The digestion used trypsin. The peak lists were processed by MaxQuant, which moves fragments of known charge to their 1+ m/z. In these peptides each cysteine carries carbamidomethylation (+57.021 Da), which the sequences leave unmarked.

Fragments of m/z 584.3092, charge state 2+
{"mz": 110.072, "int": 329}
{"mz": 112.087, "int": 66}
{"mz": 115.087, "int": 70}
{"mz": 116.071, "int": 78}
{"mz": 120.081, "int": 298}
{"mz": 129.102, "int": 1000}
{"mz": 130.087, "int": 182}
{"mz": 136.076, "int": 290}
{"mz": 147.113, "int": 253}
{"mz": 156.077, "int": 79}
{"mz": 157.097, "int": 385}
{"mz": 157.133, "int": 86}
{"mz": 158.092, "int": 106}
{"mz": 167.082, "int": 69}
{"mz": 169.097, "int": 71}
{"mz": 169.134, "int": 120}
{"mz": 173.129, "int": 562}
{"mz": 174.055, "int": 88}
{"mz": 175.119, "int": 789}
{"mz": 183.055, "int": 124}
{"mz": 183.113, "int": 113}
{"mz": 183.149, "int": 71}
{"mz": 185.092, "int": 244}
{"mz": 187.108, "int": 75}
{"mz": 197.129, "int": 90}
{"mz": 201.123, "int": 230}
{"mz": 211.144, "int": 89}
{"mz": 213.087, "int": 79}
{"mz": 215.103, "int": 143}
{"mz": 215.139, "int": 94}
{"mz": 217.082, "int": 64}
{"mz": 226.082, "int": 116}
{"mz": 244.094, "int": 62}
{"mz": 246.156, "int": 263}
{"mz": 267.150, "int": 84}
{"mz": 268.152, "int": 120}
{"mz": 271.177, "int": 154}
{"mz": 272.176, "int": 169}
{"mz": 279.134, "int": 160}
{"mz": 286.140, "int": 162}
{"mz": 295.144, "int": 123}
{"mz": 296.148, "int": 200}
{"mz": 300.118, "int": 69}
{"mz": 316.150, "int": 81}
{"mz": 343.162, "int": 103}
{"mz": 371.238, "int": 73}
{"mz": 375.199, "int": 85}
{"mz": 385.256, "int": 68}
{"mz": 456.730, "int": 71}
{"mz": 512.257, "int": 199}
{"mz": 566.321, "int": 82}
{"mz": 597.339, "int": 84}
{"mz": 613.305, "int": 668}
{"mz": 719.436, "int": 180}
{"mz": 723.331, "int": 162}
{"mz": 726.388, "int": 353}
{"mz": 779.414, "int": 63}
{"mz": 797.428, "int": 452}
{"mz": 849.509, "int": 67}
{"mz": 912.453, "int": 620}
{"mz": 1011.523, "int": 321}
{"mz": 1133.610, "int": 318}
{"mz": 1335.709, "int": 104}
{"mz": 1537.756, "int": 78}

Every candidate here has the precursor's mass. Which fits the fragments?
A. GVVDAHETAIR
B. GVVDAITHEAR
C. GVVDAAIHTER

Candidate B, GVVDAITHEAR. b and y ions matched in the spectrum: 7 for A, 11 for B and 7 for C.

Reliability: 99%
Peak labels: 110.07 = imm(H), 112.09 = imm(R-NH3), 129.10 = a2, 157.10 = b2, 158.09 = y1-NH3, 175.12 = y1, 187.11 = int(VD-CO), 197.13 = int(IT-H2O), 215.10 = int(VD), 215.14 = int(IT), 246.16 = y2, 286.14 = int(VDA), 375.20 = y3, 456.73 = y8++, 512.26 = y4, 613.31 = y5, 726.39 = y6, 779.41 = y7-H2O, 797.43 = y7, 912.45 = y8, 1011.52 = y9